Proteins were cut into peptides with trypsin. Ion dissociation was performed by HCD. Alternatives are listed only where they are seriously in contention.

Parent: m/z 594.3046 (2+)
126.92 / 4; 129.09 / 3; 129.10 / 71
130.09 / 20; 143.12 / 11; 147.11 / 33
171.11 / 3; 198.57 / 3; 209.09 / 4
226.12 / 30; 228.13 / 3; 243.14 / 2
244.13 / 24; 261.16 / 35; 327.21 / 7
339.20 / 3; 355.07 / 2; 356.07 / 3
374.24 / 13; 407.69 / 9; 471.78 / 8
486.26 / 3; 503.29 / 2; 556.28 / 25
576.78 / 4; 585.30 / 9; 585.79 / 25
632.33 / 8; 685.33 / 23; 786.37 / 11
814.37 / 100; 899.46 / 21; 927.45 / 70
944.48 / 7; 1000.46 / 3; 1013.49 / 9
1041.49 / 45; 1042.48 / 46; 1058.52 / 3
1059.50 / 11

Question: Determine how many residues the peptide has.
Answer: Residues: 10.

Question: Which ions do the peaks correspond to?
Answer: {"147.11": "y1", "261.16": "y2", "374.24": "y3", "503.29": "y4", "632.33": "y5", "171.11": "b2", "327.21": "b3", "556.28": "b5", "685.33": "b6", "814.37": "b7", "407.69": "b7++", "927.45": "b8", "1041.49": "b9", "129.10": "y1-H2O", "130.09": "y1-NH3", "243.14": "y2-H2O", "244.13": "y2-NH3", "143.12": "a2", "786.37": "a7", "899.46": "a8", "585.30": "prec-H2O++", "585.79": "prec-NH3++", "228.13": "internal-LN"}

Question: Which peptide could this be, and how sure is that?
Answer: {"AVRNDEELNK": "99%"}

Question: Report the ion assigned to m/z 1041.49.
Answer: Ion: b9. m/z: 1041.49. Corresponds to the first 9 residues (AVRNDEELN), charge 1+.